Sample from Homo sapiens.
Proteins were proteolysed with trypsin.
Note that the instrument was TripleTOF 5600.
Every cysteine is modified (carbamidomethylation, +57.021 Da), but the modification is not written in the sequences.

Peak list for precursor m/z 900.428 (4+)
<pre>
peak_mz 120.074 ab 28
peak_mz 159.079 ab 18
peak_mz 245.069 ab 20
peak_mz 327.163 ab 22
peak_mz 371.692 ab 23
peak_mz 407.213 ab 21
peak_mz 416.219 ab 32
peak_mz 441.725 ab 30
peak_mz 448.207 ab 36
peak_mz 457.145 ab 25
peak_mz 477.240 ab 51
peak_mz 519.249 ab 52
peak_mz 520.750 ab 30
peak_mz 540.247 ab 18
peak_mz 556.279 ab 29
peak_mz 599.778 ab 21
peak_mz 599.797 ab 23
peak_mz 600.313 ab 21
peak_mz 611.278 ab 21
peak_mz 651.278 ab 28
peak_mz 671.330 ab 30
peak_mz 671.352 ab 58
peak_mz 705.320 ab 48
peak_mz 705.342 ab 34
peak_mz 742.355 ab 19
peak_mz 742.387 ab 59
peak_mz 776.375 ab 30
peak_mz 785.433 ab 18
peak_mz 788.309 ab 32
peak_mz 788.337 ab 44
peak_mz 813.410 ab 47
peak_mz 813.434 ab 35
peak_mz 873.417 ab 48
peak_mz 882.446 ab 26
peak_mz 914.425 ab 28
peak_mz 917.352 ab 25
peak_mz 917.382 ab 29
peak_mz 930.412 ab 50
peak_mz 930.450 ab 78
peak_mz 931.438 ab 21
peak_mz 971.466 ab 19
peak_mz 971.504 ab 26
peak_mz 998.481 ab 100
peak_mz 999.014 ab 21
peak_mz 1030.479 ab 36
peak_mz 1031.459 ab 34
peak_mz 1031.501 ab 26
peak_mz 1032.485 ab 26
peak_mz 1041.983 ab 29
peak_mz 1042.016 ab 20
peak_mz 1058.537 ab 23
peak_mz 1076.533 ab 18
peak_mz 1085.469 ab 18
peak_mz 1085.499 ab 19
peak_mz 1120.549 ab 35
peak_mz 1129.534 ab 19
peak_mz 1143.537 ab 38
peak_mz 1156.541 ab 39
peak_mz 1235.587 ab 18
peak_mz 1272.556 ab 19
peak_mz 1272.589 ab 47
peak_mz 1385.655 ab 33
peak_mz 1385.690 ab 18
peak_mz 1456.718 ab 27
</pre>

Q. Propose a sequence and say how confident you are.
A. RSTAPSAAASASASAAASSPAGGGAEALELLEHCGVCR
Confidence: 0.99
Alternative assignments: n/a

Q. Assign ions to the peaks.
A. 371.692 b8++ | 407.213 b9++ | 416.219 b4 | 441.725 b10-H2O++ | 477.240 b11-H2O++ | 520.750 b12-H2O++ | 556.279 b13-H2O++ | 599.797 b14-H2O++ | 600.313 b6 | 651.278 y5 | 671.330 b16-NH3++ | 671.352 b7 | 742.387 b8 | 785.433 a9 | 788.337 y6 | 813.410 b9 | 882.446 b10-H2O | 914.425 y17++ | 917.382 y7 | 971.504 b11 | 998.481 y19++ | 1041.983 y20++ | 1058.537 b12 | 1085.499 y21++ | 1143.537 y9 | 1156.541 y23++ | 1235.587 y25++ | 1272.589 y10 | 1385.655 y11 | 1456.718 y12

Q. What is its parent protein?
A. Transcription intermediary factor 1-beta (TRIM28, Q13263), residues 32 to 69.

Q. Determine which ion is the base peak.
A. That peak, m/z 998.481, is y19++: the last 19 residues (PAGGGAEALELLEHCGVCR), charge 2+.

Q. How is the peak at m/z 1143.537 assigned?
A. m/z 1143.537 represents y9, namely the last 9 residues (LLEHCGVCR), charge 1+.